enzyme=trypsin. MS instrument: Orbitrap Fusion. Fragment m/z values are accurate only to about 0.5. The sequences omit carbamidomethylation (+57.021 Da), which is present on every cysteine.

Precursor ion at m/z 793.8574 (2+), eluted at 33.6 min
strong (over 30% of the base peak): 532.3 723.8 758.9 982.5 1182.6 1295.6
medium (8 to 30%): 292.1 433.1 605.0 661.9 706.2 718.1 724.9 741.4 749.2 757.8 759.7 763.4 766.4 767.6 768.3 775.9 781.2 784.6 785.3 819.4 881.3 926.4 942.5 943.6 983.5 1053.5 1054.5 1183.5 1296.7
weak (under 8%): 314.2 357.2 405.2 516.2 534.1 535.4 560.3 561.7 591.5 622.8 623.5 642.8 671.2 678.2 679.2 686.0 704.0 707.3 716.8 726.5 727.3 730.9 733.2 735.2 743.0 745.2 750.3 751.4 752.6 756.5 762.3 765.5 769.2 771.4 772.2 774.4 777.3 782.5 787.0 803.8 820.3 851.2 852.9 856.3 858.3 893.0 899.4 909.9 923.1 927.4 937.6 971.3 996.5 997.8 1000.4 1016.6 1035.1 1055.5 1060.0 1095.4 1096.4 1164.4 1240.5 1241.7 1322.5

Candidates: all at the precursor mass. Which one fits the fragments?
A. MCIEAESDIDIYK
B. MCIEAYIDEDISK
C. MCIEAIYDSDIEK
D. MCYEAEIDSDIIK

MCIEAYIDEDISK, labeled B. Matched fragment ions of the b and y series: 12 for A, 15 for B, 13 for C and 4 for D.

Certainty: very high
Peak labels: y6 = 706.2; y7 = 819.4; y8 = 982.5; y9 = 1053.5; y10 = 1182.6; y11 = 1295.6; b2 = 292.1; b3 = 405.2; b4 = 534.1; b6 = 768.3; b7 = 881.3; b8 = 996.5; b10 = 1240.5; b4-H2O = 516.2; y6 isotope = 707.3; b6 isotope = 769.2; y7 isotope = 820.3; y8 isotope = 983.5; y9 isotope = 1054.5; y10 isotope = 1183.5; b10 isotope = 1241.7; y11 isotope = 1296.7